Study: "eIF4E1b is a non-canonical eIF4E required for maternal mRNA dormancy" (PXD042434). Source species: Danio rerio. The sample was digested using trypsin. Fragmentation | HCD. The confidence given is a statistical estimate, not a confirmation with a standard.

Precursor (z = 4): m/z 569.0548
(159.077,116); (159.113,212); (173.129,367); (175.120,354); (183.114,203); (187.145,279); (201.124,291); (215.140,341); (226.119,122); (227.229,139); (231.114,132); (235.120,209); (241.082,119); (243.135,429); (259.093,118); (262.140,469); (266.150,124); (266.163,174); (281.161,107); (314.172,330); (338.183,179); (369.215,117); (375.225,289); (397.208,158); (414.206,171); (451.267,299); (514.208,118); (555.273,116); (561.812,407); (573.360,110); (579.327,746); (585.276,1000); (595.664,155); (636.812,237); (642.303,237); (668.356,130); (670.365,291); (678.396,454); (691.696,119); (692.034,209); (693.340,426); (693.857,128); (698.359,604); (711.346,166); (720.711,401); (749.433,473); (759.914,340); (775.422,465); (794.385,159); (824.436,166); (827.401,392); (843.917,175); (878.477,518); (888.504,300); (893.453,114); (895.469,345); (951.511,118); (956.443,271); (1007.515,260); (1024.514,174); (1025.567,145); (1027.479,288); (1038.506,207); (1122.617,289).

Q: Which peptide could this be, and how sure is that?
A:
  ISASMHKPEGLPHISDVVLDK (confidence 99%)

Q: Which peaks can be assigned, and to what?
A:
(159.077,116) [?]; (159.113,212) [?]; (173.129,367) [a2]; (175.120,354) [?]; (183.114,203) [b2-H2O]; (187.145,279) [?]; (201.124,291) [b2]; (215.140,341) [?]; (226.119,122) [?]; (227.229,139) [?]; (231.114,132) [?]; (235.120,209) [?]; (241.082,119) [?]; (243.135,429) [?]; (259.093,118) [?]; (262.140,469) [y2]; (266.150,124) [?]; (266.163,174) [?]; (281.161,107) [?]; (314.172,330) [int(DVV)]; (338.183,179) [int(HIS)]; (369.215,117) [?]; (375.225,289) [y3]; (397.208,158) [int(PEGL)]; (414.206,171) [?]; (451.267,299) [?]; (514.208,118) [?]; (555.273,116) [?]; (561.812,407) [y10^2]; (573.360,110) [y5]; (579.327,746) [?]; (585.276,1000) [?]; (595.664,155) [?]; (636.812,237) [?]; (642.303,237) [?]; (668.356,130) [?]; (670.365,291) [?]; (678.396,454) [?]; (691.696,119) [y19^3]; (692.034,209) [y19^3 iso1]; (693.340,426) [?]; (693.857,128) [?]; (698.359,604) [?]; (711.346,166) [?]; (720.711,401) [y20^3]; (749.433,473) [?]; (759.914,340) [y14^2]; (775.422,465) [y7]; (794.385,159) [?]; (824.436,166) [?]; (827.401,392) [?]; (843.917,175) [?]; (878.477,518) [?]; (888.504,300) [y8]; (893.453,114) [?]; (895.469,345) [?]; (951.511,118) [?]; (956.443,271) [?]; (1007.515,260) [?]; (1024.514,174) [?]; (1025.567,145) [y9]; (1027.479,288) [?]; (1038.506,207) [b10]; (1122.617,289) [y10].

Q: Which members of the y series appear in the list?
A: y2, y3, y5, y7, y8, y9, y10, y14, y19 and y20.

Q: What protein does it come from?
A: Eukaryotic translation initiation factor 4 gamma 1a isoform X1 (eif4g1a, A0A8M3B020), residues 657 to 677.

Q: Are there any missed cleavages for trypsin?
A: No, none.

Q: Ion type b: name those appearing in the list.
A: b2 and b10.